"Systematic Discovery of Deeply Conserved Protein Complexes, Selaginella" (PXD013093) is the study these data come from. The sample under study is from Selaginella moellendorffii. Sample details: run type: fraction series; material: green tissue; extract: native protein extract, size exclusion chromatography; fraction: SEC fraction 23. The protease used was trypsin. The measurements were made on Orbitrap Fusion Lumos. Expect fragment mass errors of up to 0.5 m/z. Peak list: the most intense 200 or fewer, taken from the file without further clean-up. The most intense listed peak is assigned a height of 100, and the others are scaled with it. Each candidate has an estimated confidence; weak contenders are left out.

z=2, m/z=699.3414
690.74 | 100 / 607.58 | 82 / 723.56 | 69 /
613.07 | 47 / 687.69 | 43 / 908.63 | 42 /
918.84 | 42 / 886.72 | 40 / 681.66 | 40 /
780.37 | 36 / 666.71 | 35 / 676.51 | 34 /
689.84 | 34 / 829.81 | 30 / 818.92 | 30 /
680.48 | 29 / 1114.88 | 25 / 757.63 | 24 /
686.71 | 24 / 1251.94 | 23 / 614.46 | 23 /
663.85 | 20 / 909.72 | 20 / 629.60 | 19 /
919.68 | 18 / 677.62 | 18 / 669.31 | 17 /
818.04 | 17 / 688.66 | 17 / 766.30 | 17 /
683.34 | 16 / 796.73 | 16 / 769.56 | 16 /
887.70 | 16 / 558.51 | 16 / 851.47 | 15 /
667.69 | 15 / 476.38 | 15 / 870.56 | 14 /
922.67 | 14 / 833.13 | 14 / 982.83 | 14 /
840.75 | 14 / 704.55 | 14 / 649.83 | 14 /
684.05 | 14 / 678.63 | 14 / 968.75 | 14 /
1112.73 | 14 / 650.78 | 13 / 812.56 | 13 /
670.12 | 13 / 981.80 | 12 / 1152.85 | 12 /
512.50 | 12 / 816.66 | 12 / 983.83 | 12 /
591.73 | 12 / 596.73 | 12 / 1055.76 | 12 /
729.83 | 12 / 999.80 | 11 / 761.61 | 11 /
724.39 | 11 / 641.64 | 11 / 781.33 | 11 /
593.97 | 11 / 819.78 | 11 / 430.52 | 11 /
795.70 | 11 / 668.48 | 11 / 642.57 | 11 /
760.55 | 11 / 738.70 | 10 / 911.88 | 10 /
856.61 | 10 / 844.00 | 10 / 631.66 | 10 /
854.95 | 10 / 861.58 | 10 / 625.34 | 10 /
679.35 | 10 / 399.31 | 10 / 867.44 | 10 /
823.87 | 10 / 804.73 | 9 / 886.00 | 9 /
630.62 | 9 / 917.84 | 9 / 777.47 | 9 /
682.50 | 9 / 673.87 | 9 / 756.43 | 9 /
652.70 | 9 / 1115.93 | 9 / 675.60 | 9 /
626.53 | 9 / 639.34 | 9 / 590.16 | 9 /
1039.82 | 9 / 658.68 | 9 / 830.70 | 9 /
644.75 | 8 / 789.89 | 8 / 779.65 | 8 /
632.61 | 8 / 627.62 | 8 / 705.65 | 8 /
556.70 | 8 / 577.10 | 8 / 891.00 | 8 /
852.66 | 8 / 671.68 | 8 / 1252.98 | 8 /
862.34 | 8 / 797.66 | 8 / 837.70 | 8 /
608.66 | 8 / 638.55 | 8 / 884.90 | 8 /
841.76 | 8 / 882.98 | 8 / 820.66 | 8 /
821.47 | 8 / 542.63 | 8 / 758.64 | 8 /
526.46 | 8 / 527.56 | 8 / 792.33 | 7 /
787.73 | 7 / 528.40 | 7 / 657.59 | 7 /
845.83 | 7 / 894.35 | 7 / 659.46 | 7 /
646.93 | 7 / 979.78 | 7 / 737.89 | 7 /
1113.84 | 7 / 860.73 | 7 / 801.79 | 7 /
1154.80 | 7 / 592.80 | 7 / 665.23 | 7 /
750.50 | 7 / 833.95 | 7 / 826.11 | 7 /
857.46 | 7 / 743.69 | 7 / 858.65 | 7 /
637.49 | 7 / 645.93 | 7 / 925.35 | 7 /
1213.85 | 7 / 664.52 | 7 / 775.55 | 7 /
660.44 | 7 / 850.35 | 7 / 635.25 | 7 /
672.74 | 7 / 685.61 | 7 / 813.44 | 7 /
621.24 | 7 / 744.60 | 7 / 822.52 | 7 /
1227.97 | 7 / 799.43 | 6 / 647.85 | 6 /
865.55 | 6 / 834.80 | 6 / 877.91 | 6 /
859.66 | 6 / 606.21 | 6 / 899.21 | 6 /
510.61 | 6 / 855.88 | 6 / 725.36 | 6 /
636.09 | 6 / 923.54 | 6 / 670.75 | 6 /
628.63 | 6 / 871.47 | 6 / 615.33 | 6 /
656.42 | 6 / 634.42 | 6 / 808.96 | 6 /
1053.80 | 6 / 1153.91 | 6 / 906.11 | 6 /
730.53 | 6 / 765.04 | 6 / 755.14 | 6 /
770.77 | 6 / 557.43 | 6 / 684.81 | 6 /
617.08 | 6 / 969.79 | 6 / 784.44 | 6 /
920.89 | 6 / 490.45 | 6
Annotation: 476.38 is y4+, 851.47 is y7+ +M[+15.9949]PM, 908.63 is y8+ +G, 607.58 is y11++ or y5+, 690.74 is precursor-H2O++, 852.66 is y7+ iso1, 909.72 is y8+ iso1
Best candidate: AITGFGM[+15.9949]PMGPFR
Estimated confidence: 85%
Not ruled out: AITGFGMPM[+15.9949]GPFR (10%)
Too few site-determining ions to place the modification firmly.
Modifications: oxidation on M7; Formula: C63H96N16O16S2; Precursor error: +3.6 ppm; Share of listed intensity explained: 11%; Order not shown by the fragments: A1-F5, M7-M9, G10-R13